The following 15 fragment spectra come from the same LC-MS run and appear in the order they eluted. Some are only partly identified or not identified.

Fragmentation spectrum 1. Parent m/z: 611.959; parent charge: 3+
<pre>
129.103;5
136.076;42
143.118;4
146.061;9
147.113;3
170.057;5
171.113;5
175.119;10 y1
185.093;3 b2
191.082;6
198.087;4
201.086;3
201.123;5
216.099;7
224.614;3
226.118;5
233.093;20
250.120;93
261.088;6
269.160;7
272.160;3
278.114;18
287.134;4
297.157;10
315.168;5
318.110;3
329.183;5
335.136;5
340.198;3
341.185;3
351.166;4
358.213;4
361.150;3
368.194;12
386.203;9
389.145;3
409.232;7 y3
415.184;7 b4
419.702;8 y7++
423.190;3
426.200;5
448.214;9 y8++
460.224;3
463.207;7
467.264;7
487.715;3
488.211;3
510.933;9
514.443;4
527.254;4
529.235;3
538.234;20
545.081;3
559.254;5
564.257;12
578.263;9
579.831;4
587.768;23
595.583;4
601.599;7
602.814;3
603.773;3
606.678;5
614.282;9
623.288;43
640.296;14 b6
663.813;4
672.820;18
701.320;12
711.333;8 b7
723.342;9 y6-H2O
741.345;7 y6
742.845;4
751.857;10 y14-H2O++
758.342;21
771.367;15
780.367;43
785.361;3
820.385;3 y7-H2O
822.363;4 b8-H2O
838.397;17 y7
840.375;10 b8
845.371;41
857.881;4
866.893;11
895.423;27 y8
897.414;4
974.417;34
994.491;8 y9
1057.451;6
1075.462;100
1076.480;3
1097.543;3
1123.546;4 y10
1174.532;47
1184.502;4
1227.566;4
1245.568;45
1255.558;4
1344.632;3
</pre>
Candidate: PSETPQAEVGPTGC[Propionamide]PHR
Confidence in the match: tentative

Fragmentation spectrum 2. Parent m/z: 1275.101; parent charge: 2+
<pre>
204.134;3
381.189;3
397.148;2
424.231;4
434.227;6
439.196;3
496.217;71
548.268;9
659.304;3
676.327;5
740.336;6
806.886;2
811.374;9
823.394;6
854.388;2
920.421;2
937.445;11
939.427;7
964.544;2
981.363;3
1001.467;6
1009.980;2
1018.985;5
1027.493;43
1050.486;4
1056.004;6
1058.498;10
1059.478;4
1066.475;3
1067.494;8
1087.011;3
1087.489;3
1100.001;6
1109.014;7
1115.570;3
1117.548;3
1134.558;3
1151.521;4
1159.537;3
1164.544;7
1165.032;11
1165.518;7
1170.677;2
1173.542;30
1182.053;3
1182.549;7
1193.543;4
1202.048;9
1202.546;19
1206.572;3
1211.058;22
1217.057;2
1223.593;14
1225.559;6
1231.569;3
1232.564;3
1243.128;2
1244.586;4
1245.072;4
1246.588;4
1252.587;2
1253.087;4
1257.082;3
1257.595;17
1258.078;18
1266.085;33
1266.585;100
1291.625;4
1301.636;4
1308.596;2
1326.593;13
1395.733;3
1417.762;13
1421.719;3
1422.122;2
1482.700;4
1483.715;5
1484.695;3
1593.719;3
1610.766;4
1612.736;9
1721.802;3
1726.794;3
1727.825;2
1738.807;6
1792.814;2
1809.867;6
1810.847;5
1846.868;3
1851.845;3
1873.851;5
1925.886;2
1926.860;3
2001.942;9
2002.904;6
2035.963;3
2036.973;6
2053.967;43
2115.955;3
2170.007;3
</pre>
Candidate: none found

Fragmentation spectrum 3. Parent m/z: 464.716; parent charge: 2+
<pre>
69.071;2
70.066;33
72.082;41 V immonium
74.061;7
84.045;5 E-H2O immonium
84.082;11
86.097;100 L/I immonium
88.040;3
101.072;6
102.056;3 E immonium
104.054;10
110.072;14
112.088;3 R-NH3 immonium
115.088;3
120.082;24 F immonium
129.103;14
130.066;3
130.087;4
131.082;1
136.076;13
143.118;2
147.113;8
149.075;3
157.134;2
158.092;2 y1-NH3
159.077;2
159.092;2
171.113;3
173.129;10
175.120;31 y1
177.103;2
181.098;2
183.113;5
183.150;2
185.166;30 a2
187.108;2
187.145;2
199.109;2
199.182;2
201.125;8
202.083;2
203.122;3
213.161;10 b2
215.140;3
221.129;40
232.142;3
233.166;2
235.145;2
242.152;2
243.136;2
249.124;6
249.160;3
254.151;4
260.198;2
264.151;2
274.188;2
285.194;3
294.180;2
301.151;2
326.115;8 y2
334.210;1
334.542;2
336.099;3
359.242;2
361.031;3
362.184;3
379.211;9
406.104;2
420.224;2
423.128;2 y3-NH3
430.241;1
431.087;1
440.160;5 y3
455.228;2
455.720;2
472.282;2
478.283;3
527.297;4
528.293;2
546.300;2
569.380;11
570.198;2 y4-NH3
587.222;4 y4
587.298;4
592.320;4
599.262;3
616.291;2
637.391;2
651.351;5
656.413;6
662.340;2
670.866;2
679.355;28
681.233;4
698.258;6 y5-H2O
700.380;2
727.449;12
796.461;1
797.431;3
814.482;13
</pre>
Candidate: VLEFNC[Trioxidation]R
Confidence in the match: leaning

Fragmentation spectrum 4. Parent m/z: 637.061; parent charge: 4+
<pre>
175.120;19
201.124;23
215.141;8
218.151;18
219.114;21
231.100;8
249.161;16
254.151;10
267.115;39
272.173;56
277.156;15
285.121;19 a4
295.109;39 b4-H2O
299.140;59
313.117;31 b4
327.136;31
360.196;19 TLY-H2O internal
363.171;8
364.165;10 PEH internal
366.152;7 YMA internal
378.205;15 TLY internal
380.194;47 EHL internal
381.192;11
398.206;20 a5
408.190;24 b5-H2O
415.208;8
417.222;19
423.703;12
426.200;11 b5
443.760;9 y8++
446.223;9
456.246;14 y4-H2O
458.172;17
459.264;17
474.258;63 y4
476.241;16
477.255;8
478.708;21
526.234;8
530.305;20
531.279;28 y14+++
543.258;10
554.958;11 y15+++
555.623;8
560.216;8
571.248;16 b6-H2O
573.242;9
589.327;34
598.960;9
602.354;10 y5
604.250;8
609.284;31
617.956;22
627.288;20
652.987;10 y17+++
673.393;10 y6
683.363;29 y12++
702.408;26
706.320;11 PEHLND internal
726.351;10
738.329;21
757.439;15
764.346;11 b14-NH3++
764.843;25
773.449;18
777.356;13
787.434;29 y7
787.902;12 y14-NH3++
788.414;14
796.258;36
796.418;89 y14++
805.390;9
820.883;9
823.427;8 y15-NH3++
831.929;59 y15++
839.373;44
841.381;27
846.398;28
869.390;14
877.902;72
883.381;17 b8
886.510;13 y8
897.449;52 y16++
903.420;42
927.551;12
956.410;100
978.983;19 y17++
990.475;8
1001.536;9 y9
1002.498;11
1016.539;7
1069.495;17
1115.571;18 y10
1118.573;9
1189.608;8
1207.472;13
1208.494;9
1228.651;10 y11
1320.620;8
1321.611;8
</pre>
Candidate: N[Ammonia-loss]GGTLYYMAPEHLNDVNAKPTEK
Confidence in the match: leaning

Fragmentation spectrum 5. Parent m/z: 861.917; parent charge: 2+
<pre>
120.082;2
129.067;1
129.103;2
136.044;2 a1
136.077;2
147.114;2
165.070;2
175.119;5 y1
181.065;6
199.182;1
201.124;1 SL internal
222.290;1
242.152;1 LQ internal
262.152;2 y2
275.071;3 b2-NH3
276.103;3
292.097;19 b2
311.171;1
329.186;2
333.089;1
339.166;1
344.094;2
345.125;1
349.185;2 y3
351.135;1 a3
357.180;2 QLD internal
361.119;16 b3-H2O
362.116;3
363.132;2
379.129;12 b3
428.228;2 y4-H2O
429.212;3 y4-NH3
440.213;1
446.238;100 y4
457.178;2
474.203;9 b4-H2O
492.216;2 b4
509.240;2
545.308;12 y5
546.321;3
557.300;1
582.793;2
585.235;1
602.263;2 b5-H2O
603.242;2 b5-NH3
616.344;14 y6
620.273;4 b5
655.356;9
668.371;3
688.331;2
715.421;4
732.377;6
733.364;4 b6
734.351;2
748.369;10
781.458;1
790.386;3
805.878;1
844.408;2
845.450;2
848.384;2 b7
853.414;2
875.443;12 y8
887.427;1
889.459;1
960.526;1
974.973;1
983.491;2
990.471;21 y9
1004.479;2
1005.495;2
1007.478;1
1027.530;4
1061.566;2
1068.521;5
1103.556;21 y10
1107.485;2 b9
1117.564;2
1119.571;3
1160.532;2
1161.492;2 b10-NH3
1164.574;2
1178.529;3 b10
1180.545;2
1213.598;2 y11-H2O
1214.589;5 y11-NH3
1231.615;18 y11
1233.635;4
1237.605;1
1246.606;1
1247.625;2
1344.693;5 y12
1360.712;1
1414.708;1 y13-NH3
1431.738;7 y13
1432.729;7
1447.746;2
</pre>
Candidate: M[Dioxidation]QSLQLDC[Carbamidomethyl]VAVPSSR
Confidence in the match: fairly confident

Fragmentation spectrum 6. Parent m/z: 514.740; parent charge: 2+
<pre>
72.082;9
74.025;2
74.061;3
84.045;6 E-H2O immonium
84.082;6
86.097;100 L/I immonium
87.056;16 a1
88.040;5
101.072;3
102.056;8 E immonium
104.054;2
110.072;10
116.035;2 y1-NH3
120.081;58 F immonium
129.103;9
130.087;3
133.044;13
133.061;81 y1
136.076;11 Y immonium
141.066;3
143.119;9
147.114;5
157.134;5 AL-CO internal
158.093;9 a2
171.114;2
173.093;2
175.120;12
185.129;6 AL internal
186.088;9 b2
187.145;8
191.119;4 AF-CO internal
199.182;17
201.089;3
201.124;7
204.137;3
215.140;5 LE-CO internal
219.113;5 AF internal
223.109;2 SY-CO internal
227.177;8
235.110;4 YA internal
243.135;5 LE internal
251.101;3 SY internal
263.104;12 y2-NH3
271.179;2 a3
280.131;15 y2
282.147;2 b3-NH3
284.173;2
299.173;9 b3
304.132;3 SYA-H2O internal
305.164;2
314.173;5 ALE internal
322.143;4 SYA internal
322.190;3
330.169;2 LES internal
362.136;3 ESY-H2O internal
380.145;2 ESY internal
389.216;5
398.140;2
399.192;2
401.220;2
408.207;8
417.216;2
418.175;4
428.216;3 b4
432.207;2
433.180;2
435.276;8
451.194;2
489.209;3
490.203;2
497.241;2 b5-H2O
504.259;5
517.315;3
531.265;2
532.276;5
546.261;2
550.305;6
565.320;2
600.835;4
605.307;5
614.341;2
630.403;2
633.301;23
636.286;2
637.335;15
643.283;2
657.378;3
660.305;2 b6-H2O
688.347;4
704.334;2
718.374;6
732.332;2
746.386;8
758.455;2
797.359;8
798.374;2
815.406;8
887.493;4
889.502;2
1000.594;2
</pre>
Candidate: NALESYAFN
Confidence in the match: confident

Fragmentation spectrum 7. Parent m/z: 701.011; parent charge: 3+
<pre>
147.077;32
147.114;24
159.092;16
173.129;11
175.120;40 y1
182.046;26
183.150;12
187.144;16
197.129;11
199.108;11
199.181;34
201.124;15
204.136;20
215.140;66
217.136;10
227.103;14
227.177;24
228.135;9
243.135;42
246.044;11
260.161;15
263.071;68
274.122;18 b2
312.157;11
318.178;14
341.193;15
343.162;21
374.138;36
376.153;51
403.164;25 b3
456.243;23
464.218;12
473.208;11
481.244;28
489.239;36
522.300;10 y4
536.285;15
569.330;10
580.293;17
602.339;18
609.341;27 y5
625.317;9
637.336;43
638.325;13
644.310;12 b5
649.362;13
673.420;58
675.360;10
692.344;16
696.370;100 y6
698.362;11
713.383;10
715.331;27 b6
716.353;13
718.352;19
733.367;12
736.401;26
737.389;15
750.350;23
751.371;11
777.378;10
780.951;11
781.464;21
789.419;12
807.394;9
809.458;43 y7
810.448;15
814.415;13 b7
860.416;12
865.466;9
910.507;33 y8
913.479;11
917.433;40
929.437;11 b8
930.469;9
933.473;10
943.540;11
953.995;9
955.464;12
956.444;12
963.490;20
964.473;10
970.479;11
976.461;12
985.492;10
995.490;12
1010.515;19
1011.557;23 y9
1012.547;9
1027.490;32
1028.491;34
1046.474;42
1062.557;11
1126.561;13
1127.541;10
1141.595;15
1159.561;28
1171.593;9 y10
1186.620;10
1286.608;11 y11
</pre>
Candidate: IC[Carbamidomethyl]EIQAVDC[Carbamidomethyl]TTISSFTVR via the M+1 peak
Confidence in the match: confident

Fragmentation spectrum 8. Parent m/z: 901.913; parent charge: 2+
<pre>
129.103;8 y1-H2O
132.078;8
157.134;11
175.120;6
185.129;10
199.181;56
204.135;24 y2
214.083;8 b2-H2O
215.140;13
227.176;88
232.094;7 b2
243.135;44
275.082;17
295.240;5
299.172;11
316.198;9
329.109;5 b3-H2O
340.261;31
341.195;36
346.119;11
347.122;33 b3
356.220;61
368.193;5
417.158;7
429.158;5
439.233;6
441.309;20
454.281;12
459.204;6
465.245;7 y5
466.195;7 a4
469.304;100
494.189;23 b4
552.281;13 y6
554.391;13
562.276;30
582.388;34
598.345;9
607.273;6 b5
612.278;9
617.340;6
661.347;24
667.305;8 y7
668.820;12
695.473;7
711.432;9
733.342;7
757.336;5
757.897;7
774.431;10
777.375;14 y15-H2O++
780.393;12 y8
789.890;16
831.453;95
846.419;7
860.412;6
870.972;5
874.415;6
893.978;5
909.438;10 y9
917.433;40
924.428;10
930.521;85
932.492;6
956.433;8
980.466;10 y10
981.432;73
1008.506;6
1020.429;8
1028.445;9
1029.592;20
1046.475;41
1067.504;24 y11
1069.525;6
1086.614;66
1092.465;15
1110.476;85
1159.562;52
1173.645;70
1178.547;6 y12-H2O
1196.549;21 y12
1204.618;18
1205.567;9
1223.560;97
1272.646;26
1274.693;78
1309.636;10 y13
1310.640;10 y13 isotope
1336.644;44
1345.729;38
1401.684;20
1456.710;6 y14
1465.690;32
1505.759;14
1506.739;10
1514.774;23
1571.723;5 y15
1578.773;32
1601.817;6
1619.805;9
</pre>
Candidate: [Carbamidomethyl]-SSDFLESAELDSGGFGK
Confidence in the match: tentative

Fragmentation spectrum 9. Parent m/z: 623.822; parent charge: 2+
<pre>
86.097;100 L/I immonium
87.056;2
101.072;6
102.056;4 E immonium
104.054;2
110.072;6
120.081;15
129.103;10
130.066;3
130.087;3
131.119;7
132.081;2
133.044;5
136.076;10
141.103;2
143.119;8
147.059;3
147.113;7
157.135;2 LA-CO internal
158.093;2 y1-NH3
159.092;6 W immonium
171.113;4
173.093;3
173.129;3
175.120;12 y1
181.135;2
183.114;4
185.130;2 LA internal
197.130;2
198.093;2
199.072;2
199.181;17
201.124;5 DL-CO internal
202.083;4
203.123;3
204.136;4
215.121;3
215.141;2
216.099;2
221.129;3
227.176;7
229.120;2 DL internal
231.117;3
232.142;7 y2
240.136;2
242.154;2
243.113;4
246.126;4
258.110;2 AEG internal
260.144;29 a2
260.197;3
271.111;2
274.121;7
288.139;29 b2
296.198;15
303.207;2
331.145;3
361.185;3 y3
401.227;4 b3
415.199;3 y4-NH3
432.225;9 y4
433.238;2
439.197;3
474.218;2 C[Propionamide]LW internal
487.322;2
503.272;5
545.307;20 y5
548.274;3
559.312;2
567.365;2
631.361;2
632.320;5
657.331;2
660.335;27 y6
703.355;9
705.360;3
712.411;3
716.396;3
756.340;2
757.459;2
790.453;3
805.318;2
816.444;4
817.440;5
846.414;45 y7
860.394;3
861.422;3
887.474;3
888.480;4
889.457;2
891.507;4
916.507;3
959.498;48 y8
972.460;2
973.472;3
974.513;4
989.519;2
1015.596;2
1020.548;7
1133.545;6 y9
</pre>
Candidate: LC[Propionamide]LWDLAEGR
Confidence in the match: fairly confident

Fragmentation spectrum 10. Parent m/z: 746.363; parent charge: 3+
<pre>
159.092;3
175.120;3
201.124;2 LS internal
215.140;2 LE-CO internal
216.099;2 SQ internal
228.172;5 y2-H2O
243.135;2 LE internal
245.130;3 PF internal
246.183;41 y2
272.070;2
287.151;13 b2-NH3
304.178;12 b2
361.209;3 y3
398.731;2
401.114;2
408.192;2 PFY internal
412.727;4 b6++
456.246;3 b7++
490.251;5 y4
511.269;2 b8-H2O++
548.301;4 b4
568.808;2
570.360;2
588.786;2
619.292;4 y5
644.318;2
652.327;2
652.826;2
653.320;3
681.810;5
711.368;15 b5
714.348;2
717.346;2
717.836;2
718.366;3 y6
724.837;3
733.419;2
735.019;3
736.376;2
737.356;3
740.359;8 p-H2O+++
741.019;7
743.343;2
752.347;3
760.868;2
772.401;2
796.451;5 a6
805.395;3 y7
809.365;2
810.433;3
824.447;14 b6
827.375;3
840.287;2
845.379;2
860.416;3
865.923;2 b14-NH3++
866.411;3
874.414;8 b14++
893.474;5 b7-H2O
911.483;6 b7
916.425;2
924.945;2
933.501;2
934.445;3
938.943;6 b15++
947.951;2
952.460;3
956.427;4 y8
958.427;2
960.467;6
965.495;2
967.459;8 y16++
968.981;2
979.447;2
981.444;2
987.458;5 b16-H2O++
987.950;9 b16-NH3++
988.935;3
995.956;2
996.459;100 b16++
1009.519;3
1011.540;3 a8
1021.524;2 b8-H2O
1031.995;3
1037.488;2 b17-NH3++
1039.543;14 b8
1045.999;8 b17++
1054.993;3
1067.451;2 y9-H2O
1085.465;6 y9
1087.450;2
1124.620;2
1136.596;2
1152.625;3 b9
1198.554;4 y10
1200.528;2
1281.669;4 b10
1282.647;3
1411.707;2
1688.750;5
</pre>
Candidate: FRPFYLSQLEESVEEDVK with a sodium ion in place of a proton (+21.982 Da); the site is not settled
Confidence in the match: fairly confident

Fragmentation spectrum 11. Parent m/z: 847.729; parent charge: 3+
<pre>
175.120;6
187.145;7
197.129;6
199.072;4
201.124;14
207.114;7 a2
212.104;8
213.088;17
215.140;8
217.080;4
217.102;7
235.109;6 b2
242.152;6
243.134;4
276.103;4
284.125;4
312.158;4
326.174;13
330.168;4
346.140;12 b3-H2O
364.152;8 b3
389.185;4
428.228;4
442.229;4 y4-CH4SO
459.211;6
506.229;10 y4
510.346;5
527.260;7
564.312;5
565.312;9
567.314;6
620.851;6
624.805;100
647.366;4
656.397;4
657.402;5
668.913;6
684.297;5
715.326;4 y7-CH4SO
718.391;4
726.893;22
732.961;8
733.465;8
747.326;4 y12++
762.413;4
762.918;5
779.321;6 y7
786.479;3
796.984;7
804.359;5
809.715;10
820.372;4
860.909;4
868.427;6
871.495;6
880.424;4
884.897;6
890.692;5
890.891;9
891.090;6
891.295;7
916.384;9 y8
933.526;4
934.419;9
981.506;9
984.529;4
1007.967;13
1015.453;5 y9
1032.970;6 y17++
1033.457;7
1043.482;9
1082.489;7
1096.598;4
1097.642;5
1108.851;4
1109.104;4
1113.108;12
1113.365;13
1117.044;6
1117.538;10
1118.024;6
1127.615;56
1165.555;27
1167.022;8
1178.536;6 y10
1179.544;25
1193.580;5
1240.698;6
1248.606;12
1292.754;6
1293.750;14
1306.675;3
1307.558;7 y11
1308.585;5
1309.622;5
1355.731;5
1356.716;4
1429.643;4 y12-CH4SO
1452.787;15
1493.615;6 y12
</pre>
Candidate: FSELSEELLWEYVHSGEPM[Oxidation]DK
Confidence in the match: fairly confident
Probable co-eluting peptide: GGPPFAFVEFEDPRDAEDAVYGR (3+, m/z 847.73): 175.120 -> y1 | 212.104 -> b3 | 527.260 -> b6 | 565.312 -> y5 | 1248.606 -> y11

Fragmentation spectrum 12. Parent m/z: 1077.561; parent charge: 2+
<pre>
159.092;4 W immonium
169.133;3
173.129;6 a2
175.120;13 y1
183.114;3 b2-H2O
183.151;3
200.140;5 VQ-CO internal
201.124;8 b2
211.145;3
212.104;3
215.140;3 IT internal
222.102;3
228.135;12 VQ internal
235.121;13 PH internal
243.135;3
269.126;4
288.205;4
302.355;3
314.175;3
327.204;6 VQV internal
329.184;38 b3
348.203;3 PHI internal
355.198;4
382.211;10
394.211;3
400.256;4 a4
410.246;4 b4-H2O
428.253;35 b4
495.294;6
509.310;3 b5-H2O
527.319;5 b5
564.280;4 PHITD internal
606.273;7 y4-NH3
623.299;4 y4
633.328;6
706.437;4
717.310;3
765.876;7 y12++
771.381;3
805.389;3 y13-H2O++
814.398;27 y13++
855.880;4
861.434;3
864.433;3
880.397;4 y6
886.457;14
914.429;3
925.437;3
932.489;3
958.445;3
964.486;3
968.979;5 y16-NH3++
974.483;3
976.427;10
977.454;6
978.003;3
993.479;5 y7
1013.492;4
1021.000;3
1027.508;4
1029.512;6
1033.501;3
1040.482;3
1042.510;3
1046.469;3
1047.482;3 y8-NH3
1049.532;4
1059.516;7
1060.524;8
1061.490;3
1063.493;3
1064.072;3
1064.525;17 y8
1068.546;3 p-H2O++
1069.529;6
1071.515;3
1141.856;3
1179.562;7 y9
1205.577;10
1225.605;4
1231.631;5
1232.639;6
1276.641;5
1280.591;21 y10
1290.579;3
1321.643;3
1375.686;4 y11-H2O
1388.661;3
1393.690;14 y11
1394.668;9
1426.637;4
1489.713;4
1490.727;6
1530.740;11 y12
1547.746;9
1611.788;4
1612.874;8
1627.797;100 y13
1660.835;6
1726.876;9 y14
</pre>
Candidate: TVQVVPHITDAIQEWVM[Dioxidation]R
Confidence in the match: tentative
Other candidates: TVQVVPHITDAIQEW[Dioxidation]VMR (tentative)
The peaks do not settle the modification site.

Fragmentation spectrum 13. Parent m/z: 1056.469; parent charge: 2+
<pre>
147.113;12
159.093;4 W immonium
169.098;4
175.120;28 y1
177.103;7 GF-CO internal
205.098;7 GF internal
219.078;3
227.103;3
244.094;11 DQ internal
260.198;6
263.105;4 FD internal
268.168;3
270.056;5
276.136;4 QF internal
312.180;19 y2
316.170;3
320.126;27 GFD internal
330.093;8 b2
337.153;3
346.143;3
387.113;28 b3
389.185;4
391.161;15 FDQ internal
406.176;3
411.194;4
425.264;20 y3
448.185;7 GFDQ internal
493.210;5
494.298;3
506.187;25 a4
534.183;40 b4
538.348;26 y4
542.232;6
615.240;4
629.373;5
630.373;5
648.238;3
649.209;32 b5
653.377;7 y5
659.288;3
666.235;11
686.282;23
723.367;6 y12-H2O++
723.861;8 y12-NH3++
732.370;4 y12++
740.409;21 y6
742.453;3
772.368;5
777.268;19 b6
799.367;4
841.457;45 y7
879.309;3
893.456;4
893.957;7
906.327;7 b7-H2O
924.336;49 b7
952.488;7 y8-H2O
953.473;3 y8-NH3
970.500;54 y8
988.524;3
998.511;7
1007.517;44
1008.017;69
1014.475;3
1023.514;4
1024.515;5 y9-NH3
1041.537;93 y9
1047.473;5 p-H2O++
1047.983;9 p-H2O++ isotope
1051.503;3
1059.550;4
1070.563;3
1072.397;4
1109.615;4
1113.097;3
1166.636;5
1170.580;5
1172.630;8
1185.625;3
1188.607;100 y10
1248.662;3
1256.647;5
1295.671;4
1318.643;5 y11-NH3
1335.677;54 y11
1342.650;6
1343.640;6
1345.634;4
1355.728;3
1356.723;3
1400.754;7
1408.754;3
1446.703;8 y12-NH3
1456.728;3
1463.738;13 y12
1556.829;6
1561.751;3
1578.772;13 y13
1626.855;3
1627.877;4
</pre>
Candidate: C[Pyro-carbamidomethyl]WGFDQFFAETSDILHR
Confidence in the match: leaning

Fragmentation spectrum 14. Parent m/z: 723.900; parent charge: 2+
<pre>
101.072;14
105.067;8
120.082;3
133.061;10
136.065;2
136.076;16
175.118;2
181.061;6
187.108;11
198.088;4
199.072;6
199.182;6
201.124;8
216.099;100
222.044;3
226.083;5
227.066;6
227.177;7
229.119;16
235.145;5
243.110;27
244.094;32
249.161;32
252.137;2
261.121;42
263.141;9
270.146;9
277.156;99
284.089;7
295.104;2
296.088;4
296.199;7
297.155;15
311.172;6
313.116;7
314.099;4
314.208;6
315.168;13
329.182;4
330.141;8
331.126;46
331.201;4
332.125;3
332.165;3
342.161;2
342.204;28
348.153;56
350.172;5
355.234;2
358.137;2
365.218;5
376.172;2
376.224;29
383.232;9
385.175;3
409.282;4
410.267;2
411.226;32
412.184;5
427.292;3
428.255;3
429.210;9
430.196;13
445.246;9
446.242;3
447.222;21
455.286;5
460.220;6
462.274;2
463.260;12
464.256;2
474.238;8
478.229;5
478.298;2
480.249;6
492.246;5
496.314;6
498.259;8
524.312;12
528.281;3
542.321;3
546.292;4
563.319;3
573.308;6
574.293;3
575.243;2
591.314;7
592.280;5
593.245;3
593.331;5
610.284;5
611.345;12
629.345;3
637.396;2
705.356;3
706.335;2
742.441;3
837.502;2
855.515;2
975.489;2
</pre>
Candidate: unknown

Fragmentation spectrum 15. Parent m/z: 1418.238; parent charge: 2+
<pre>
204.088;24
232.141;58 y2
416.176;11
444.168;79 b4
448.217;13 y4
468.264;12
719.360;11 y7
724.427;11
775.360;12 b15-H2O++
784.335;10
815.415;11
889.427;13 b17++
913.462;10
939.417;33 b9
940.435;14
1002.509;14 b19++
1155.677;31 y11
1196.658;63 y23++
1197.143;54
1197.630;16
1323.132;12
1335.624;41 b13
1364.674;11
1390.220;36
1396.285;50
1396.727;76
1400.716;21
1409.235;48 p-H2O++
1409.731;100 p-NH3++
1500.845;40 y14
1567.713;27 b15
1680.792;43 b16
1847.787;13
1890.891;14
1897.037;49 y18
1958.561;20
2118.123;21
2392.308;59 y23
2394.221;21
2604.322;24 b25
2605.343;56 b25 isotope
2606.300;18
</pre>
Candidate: C[Pyro-carbamidomethyl]GSRPPPGFPGLETMLPLLLTAVSEGR
Confidence in the match: doubtful

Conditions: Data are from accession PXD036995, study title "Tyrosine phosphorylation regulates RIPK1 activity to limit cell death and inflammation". Material from Homo sapiens was analysed. The study asks how tyrosine phosphorylation of RIPK1 regulates TNF-induced cell death and inflammation. For the proteomics part, Flag-tagged human RIPK1 was overexpressed in HEK293T cells and immunoprecipitated to identify associated proteins, including candidate kinases, by LC-MS/MS of excised gel bands. Sample conditions: strain: HEK293T; material: cells; genotype: overexpression of Flag-tagged human RIPK1; treatment: anti-Flag pull-down of Flag-RIPK1; extract: anti-Flag immunoprecipitate, in-gel tryptic digest. Enzyme: trypsin. Recorded with HCD fragmentation (instrument: Orbitrap Fusion).